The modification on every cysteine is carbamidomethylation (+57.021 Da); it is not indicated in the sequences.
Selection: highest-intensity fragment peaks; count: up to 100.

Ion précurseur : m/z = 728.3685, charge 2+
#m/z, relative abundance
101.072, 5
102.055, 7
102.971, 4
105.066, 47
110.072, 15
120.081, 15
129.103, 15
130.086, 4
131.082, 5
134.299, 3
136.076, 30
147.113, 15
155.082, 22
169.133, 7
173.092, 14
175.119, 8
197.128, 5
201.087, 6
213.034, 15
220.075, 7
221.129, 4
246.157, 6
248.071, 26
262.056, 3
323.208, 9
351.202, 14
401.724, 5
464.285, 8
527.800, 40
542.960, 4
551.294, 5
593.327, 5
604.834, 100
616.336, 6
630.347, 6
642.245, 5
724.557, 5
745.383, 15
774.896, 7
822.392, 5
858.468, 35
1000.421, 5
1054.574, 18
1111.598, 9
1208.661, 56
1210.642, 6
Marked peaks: imm. Q = 101.072, imm. E = 102.055, internal PG = 155.082, internal PV-CO = 169.133, internal EA-CO = 173.092, y1 = 175.119, internal PV = 197.128, internal EA = 201.087, a2 = 220.075, y2 = 246.157, b2 = 248.071, internal PGPV = 351.202, internal PGPVL = 464.285, y9^2 = 527.800, internal PGPVLE = 593.327, y11^2 = 604.834, y5 = 616.336, y6 = 745.383, b8-H2O = 822.392, y7 = 858.468, y9 = 1054.574, y10 = 1111.598, y11 = 1208.661
Peptide call: SCPGPVLEIQEAR
How sure: 99%
Runners-up: none close
Mods: only the fixed ones | Share of listed intensity explained: 65% | Backbone bonds with an ion: 8 of 12 | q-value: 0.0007 | Precursor neutral mass: 1454.722 Da | Order taken from the database: S1-C2, P5-V6, I9-E11

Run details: In terms of species, the sample is from Mus musculus. The sample: material: cerebrospinal fluid; time: adult. Cleavage enzyme: trypsin. MS/MS on Q Exactive, fragmentation by HCD.